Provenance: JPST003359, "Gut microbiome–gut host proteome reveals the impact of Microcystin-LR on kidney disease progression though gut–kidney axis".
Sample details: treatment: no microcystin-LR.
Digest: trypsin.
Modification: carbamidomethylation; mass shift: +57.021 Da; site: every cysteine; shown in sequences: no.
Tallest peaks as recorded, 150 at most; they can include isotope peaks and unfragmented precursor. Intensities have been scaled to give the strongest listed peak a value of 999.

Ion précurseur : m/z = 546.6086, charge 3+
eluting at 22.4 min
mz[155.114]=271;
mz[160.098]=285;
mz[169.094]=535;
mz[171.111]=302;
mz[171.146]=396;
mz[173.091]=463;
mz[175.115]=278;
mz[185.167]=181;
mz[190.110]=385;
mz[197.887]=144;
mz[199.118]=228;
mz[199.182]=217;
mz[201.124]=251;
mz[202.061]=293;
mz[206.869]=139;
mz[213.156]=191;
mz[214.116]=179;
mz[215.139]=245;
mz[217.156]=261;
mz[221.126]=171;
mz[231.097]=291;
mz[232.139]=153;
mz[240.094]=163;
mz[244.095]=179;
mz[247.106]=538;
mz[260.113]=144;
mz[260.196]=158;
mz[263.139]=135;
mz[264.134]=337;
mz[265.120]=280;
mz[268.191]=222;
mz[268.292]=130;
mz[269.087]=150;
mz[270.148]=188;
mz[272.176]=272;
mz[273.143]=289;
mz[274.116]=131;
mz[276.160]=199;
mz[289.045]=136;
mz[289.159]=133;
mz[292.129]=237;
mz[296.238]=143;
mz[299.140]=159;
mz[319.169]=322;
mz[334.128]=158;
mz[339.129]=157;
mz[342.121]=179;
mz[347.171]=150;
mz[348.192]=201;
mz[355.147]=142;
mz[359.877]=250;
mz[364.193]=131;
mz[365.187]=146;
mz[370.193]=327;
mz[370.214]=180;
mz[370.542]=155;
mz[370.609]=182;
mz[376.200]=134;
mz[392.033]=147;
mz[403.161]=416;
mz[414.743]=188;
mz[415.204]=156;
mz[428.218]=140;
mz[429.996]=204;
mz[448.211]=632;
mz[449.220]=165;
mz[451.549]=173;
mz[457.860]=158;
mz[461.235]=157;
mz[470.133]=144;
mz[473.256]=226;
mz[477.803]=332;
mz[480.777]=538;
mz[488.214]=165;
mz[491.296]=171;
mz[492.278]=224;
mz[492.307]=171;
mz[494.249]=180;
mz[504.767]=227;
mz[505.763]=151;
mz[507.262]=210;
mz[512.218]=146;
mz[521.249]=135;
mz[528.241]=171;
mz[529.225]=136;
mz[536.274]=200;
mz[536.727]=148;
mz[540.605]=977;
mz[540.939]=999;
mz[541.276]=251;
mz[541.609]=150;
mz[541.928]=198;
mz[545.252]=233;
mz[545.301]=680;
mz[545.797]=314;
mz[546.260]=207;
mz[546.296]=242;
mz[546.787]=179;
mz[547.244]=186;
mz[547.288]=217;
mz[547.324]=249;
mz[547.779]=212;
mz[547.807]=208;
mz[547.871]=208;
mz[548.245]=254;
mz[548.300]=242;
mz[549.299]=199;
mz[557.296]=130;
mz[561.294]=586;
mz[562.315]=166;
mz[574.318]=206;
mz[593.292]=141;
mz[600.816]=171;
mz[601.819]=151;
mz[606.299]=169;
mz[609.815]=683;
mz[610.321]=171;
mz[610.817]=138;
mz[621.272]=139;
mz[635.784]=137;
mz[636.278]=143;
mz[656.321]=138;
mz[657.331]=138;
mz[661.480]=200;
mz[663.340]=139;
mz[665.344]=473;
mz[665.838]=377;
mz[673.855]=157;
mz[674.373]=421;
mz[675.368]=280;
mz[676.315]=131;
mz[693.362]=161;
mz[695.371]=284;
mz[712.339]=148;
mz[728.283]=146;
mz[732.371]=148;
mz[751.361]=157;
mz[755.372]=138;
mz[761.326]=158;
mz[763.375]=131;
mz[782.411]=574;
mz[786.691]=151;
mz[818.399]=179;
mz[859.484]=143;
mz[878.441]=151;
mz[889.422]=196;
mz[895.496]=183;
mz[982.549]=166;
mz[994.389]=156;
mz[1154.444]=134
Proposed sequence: QYQEETGKLIESGR - 0.99
Chemical formula: C69H112N20O26
Error: -1.0 ppm
Intensity explained: 22%
Interpreted peaks: y1 = 175.12, y2 = 232.14, a2 = 264.13, b2-H2O = 274.12, b2 = 292.13, y3 = 319.17, b3-NH3 = 403.16, y4 = 448.21, y9(2+) = 480.78, prec-H2O(3+) = 540.61, prec-H2O(3+) 13C = 540.94, prec-H2O(3+) 13C2 = 541.28, prec-H2O(3+) 13C3 = 541.61, y5 = 561.29, y11-H2O(2+) = 600.82, y11(2+) = 609.82, y11(2+) 13C = 610.32, y6 = 674.37, y13(2+) = 755.37, y8 = 859.48